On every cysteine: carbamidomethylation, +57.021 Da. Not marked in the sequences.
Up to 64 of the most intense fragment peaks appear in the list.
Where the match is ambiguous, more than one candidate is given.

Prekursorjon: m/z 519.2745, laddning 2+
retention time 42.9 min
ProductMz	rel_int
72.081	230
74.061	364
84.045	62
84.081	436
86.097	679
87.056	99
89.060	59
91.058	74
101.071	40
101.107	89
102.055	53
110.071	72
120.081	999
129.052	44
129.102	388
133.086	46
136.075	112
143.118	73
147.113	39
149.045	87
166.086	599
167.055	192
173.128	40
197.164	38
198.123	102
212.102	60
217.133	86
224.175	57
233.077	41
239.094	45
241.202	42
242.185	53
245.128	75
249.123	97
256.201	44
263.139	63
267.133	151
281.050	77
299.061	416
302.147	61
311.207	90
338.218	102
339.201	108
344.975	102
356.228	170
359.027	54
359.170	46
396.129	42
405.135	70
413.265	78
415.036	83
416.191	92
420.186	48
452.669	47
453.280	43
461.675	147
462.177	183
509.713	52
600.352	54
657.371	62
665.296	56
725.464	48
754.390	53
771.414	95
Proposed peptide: KLNPFGNTF (99%)
Mods: none; Calculated monoisotopic mass: 1036.5342 Da; Error: +0.3 ppm; Backbone bonds with an ion: 7 of 8; Observed mass: 1036.534 Da; Specificity: one end was not made by the enzyme
Matched peaks:
166.086: y1
267.133: y2
242.185: b2
356.228: b3
453.280: b4
600.352: b5
657.371: b6
771.414: b7
249.123: y2-H2O
420.186: y4-H2O
665.296: y6-NH3
224.175: b2-H2O
338.218: b3-H2O
339.201: b3-NH3
754.390: b7-NH3
101.107: a1
212.102: internal NP
217.133: internal PF-CO
245.128: internal PF
302.147: internal PFG
359.170: internal NPF
416.191: internal NPFG
74.061: imm T
84.081: imm K-NH3
86.097: imm L/I
87.056: imm N
120.081: imm F

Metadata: The digest was prepared with trypsin. Method used for fragmentation: HCD.